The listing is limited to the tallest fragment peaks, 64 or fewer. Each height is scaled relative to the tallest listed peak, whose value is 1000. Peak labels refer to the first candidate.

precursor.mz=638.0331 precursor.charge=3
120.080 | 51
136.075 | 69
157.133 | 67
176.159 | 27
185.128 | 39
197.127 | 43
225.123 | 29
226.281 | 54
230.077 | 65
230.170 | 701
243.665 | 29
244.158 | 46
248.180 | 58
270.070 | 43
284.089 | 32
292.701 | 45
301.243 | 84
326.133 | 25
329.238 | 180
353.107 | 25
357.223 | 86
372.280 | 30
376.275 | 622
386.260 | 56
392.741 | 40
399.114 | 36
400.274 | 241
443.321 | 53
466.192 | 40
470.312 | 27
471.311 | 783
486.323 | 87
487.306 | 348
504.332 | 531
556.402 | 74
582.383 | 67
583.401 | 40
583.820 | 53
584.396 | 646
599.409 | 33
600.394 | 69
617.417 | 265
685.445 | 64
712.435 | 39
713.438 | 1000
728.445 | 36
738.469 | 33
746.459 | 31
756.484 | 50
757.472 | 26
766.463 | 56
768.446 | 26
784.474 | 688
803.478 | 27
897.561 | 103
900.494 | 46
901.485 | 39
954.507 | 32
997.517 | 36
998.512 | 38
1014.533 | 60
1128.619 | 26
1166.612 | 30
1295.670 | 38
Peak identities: 157.13 [internal-AI-CO]; 185.13 [internal-AI]; 230.17 [tag ion]; 244.16 [y2-NH3^2]; 270.07 [internal-N[Ammonia-loss]DG]; 301.24 [a1]; 326.13 [internal-LN[Ammonia-loss]D]; 329.24 [b1]; 372.28 [a2]; 376.28 [y1]; 399.11 [internal-N[Ammonia-loss]DGE]; 400.27 [b2]; 443.32 [a3]; 471.31 [b3]; 486.32 [y2-H2O]; 487.31 [y2-NH3]; 504.33 [y2]; 556.40 [a4]; 584.40 [b4]; 599.41 [y3-H2O]; 600.39 [y3-NH3]; 617.42 [y3]; 685.45 [a5]; 713.44 [b5]; 728.45 [y4-H2O]; 746.46 [y4]; 756.48 [a6]; 766.46 [b6-H2O]; 784.47 [b6]; 803.48 [y5]; 897.56 [b7]; 900.49 [y6-H2O]; 901.49 [y6-NH3]; 997.52 [y7-H2O]; 998.51 [y7-H2O+i]; 1166.61 [b10]; 1295.67 [b11]
Assignment: [TMT6plex]-VAAIEALN[Ammonia-loss]DGELQK[TMT6plex] (confidence 70%)

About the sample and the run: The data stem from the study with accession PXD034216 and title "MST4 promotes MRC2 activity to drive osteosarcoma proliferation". Biological source: Homo sapiens. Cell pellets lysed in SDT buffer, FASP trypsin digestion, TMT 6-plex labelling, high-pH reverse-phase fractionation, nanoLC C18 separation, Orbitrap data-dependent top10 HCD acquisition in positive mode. Conditions of this sample: strain: SaOS-2; material: osteosarcoma cells; tmt mix: MST4 overexpression and empty vector control, three replicates each. Digestion protease: trypsin. Instrument and fragmentation method: Orbitrap Fusion, HCD.